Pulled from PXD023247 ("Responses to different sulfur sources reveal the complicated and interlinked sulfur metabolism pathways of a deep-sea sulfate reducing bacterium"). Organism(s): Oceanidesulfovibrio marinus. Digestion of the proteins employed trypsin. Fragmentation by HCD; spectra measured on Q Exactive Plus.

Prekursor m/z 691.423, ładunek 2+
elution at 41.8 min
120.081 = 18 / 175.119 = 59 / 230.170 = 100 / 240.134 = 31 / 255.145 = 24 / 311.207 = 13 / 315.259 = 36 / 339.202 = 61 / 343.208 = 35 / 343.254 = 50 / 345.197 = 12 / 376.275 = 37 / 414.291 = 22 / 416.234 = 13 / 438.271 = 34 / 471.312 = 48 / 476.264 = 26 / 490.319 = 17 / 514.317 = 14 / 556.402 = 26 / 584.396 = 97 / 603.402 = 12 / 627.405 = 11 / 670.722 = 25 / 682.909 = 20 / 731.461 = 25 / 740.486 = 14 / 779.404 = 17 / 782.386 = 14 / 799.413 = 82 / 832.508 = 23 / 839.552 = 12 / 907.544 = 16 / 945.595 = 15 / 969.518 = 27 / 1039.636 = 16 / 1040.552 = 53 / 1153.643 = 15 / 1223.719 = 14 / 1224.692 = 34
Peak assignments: 175.119 = y1+ +R | 343.208 = y3+ +AP | 514.317 = b3+ +[+229.1629]-NGL | 627.405 = b4+ +L | 740.486 = b5+ +L | 839.552 = b6+ +V | 1039.636 = b8+ +AE | 255.145 = y2-NH3+ | 682.909 = precursor-NH3++ | 230.170 = whole tag
Assignment: [+229.1629]-NGLLLVAEAPR
Posterior probability: 0.99
Calculated mass: 1380.8292 Da; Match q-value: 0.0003; Residues the ladder does not order: N1-L3, A7-E8, A9-P10